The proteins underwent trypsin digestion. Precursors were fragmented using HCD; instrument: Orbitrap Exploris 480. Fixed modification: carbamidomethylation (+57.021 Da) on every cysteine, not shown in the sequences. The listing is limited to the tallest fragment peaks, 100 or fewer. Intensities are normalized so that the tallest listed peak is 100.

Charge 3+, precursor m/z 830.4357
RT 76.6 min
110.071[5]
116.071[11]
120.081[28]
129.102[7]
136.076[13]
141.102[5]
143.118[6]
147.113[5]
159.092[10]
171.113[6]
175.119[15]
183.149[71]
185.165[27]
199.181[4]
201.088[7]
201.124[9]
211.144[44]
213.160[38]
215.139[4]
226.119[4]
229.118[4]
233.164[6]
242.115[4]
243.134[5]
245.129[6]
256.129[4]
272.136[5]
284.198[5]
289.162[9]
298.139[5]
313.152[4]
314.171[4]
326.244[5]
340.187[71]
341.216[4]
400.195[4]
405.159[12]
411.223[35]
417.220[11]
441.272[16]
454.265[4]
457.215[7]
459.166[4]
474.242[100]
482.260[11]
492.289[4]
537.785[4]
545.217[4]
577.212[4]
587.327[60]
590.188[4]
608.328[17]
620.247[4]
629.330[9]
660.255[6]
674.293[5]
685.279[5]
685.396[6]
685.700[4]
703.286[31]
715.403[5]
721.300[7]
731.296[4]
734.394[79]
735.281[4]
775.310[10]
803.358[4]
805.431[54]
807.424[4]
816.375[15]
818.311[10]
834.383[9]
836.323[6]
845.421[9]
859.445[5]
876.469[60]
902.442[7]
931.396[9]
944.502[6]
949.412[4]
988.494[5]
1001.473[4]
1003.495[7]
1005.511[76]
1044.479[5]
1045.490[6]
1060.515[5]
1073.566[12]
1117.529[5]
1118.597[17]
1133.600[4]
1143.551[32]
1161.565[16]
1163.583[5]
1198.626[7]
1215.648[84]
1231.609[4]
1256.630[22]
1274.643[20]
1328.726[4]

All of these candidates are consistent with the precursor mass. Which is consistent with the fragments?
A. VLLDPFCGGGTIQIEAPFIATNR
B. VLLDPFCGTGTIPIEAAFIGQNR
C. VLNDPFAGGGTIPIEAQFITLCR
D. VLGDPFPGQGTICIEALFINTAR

The answer is B.

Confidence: 99%
Peak annotations: immonium F = 120.08, internal-IG-CO = 143.12, internal-IG = 171.11, y1 = 175.12, internal-IP-CO = 183.15, a2 = 185.17, internal-EA = 201.09, internal-LD-CO = 201.12, internal-IP = 211.14, b2 = 213.16, internal-TI = 215.14, internal-LD = 229.12, internal-IE = 243.13, internal-PF = 245.13, y2-NH3 = 272.14, y2 = 289.16, internal-IEA = 314.17, b3 = 326.24, internal-PIE = 340.19, y3-NH3 = 400.20, internal-PFC = 405.16, internal-PIEA = 411.22, y3 = 417.22, b4 = 441.27, y4-NH3 = 457.22, y4 = 474.24, internal-PIEAA = 482.26, y5 = 587.33, y11(2+) = 608.33, internal-PFCGTG = 620.25, internal-PIEAAF = 629.33, b6 = 685.40, y6 = 734.39, y7 = 805.43, b7 = 845.42, y8-NH3 = 859.45, y8 = 876.47, b8 = 902.44, y9-NH3 = 988.49, b9 = 1003.50, y9 = 1005.51, b10 = 1060.52, y10 = 1118.60, b11-H2O = 1143.55, b11 = 1161.57, y11-NH3 = 1198.63, y11 = 1215.65, b12-H2O = 1256.63, b12 = 1274.64, y12 = 1328.73